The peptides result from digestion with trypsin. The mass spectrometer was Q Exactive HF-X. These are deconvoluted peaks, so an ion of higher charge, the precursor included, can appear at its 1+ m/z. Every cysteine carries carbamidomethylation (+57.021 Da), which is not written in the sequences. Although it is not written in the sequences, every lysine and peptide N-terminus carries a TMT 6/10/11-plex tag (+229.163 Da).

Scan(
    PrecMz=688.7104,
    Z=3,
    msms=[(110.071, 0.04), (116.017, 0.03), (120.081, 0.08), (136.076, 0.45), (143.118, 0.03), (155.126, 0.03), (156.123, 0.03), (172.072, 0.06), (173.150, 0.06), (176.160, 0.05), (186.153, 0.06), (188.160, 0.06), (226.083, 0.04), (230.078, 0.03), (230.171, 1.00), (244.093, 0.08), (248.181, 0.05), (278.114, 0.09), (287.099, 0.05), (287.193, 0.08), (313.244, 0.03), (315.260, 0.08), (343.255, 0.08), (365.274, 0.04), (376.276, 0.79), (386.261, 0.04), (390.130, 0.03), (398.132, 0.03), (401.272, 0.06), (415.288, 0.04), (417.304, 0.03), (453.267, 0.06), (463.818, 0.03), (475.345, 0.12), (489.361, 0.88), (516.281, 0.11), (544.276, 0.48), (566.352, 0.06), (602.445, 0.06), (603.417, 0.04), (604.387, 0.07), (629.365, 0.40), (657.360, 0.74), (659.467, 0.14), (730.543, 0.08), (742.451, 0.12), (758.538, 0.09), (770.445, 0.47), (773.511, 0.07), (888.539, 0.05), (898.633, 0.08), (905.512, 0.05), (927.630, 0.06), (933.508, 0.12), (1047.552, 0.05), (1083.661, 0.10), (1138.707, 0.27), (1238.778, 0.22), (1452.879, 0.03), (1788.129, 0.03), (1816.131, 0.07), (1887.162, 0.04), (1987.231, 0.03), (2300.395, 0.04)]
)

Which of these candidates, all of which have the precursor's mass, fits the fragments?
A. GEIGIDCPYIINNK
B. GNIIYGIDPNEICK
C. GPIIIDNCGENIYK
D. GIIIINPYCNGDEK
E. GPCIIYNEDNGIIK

The answer is E.

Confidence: 99%
Annotation: 136.08 immonium Y | 172.07 int. NG | 226.08 int. NE-H2O | 230.08 int. DN | 230.17 whole tag | 244.09 int. NE | 278.11 int. YN | 287.10 int. DNG | 287.19 b1+ | 376.28 y1+ | 489.36 y2+ | 516.28 a3+ | 544.28 b3+ | 602.45 y3+ | 629.37 a4+ | 657.36 b4+ | 659.47 y4+ | 742.45 a5+ | 770.45 b5+ | 773.51 y5+ | 888.54 y6+ | 905.51 a6+ | 933.51 b6+ | 1047.55 b7+